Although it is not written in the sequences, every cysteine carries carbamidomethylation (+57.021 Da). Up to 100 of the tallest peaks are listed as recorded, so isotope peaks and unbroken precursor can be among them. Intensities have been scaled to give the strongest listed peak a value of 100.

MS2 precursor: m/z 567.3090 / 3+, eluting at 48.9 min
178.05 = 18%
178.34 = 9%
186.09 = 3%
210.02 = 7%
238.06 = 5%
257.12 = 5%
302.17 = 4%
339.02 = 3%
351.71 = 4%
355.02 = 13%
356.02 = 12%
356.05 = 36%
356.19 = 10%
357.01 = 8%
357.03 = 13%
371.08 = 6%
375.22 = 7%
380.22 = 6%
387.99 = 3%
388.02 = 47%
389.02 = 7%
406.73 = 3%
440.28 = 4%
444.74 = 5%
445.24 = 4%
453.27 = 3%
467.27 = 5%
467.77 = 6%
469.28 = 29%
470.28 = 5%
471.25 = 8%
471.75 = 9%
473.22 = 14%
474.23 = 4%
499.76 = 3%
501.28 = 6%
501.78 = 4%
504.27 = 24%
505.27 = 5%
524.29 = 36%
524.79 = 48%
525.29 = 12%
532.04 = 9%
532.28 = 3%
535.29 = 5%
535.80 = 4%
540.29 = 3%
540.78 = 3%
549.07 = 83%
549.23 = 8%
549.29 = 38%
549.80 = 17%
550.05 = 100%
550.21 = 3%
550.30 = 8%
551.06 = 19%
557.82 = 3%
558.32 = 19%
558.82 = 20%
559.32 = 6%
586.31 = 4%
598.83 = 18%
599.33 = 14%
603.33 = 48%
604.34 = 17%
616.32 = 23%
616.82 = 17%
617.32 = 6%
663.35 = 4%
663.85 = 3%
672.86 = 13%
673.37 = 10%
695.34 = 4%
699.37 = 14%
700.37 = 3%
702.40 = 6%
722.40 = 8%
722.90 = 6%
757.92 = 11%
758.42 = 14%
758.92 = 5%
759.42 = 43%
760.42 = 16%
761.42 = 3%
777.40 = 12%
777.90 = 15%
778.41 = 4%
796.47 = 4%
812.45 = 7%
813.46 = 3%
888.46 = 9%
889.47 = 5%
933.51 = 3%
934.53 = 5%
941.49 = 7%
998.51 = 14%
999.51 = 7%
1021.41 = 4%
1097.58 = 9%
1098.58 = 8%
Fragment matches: b2+ (186.09) | b3+ (257.12) | y5++ (302.17) | y6++ (351.71) | b4+ (356.19) | y3+ (375.22) | y7++ (380.22) | y8++ (444.74) | y8++ isotope (445.24) | b5+ (469.28) | b5+ isotope (470.28) | int. TEIE (473.22) | int. TEIE isotope (474.23) | y9++ (501.28) | y9++ isotope (501.78) | y4+ (504.27) | y4+ isotope (505.27) | y5-NH3+ (586.31) | y5+ (603.33) | y5+ isotope (604.34) | y11++ (616.32) | y11++ isotope (616.82) | y11++ 2nd isotope (617.32) | y12++ (672.86) | y12++ isotope (673.37) | b7+ (699.37) | b7+ isotope (700.37) | y6+ (702.40) | y13++ (722.40) | y13++ isotope (722.90) | y14++ (757.92) | y14++ isotope (758.42) | y14++ 2nd isotope (758.92) | y7+ (759.42) | y7+ isotope (760.42) | y7+ 2nd isotope (761.42) | b8+ (812.45) | b8+ isotope (813.46) | y8+ (888.46) | y8+ isotope (889.47) | b9+ (941.49) | b10+ (998.51) | b10+ isotope (999.51) | b11+ (1097.58) | b11+ isotope (1098.58)
Top candidate: GQAVITEIEGVVEDIK
ID confidence: high, 99%
Mods: none
Matched intensity: 38%
Bonds covered: 11 of 15
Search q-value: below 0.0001

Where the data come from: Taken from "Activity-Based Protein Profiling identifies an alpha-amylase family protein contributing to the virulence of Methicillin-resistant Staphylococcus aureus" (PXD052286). Taxonomy: Staphylococcus aureus. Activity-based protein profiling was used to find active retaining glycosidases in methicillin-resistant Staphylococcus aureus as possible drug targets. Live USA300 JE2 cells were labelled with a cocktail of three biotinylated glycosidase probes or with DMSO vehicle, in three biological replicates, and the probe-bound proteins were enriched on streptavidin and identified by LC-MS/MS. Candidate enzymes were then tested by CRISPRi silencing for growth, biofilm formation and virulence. Sample details: strain: USA300 JE2; material: cells; medium: tryptic soy agar with 100 mM MgCl2; time: 24 h growth; extract: streptavidin enrichment of probe-labelled proteins. The digest was prepared with trypsin. The fragmentation method was CID, and the measurements were made on LTQ Orbitrap.